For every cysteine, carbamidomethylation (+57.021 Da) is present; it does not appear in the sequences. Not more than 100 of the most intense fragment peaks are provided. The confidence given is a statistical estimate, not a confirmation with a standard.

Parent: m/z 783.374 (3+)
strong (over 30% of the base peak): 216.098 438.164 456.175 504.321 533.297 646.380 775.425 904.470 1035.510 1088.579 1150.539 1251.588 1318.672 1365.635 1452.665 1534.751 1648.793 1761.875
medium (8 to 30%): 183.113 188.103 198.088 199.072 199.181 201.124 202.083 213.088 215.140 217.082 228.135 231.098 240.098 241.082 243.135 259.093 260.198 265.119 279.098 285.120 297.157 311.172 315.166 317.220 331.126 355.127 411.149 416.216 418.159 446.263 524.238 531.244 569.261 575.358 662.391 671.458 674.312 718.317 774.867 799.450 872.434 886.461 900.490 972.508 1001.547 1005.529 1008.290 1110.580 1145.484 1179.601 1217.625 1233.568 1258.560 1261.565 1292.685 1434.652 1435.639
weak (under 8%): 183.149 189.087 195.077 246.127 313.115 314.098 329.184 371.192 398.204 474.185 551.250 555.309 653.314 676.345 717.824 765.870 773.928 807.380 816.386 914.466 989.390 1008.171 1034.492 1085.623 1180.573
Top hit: EENTIINSETESTTHSAPFLK - highly likely, 90%
Modified residues: none
Elemental formula: C100H158N26O39
Monoisotopic mass: 2347.1179 Da
Share of listed intensity explained: 31%
From protein: Protein BNI4 (BNI4, P53858)
Neutral mass: 2347.100 Da
Ions assigned:
1648.793  y15
1761.875  y16
1318.672  y12
1534.751  y14
504.321  y4
1088.579  y10
456.175  b4-H2O
1217.625  y11
355.127  b3-H2O
231.098  a2
259.093  b2
260.198  y2
241.082  b2-H2O
799.450  y7
662.391  y6
297.157  internal-INS-H2O
311.172  internal-NTI-H2O
331.126  internal-NSE
575.358  y5
315.166  internal-INS
872.434  y16-H2O++
1001.547  y9
569.261  b5-H2O
313.115  internal-NSE-H2O
474.185  b4
329.184  internal-NTI
816.386  y15-NH3++

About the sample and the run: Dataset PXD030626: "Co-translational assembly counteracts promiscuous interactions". Sample from Saccharomyces cerevisiae. The sample: material: affinity pull-down eluate. The protein sample was treated with trypsin for digestion. Note that the instrument was Orbitrap Fusion Lumos. Where isotope peaks gave a fragment's charge, it was converted to its singly charged m/z.